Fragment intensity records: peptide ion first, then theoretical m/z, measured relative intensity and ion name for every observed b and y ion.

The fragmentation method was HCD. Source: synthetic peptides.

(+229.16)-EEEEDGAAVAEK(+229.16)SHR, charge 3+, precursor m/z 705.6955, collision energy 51
175.1190, int 100 y1
312.1779, int 21 y2
359.2128, int 62 b1
378.7375, int 4 y4²⁺
399.2099, int 16 y3
478.7774, int 4 y6²⁺
488.2554, int 56 b2
599.3487, int 4 y9²⁺
617.2980, int 57 b3
627.8594, int 3 y10²⁺
746.3406, int 29 b4
756.4678, int 8 y4
861.3676, int 46 b5
918.3890, int 48 b6
956.5475, int 6 y6
989.4261, int 25 b7
1055.6160, int 4 y7
1060.4633, int 13 b8
1159.5316, int 4 b9

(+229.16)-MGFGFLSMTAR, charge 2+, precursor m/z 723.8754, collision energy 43
175.1190, int 100 y1
246.1561, int 19 y2
347.2037, int 11 y3
361.2107, int 37 b1
418.2321, int 31 b2
478.2442, int 9 y4
565.3006, int 25 b3
622.3220, int 61 b4
678.3604, int 6 y6
769.3904, int 58 b5
825.4287, int 4 y7
882.4745, int 24 b6
969.5065, int 15 b7
1029.5186, int 4 y9
1086.5400, int 14 y10
1100.5470, int 2 b8
1201.5947, int 1 b9

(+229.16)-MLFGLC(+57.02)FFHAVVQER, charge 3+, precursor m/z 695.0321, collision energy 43
175.1190, int 51 y1
304.1616, int 7 y2
361.2107, int 37 b1
419.7301, int 16 y7²⁺
432.2201, int 12 y3
474.2948, int 50 b2
493.2643, int 2 y8²⁺
531.2885, int 20 y4
621.3632, int 35 b3
630.3569, int 41 y5
678.3846, int 100 b4
691.8512, int 6 b9²⁺
701.3940, int 91 y6
791.4687, int 54 b5
838.4530, int 49 y7
951.4993, int 36 b6
985.5214, int 15 y8
1098.5677, int 10 b7
1132.5898, int 5 y9
1245.6362, int 6 b8
1292.6205, int 3 y10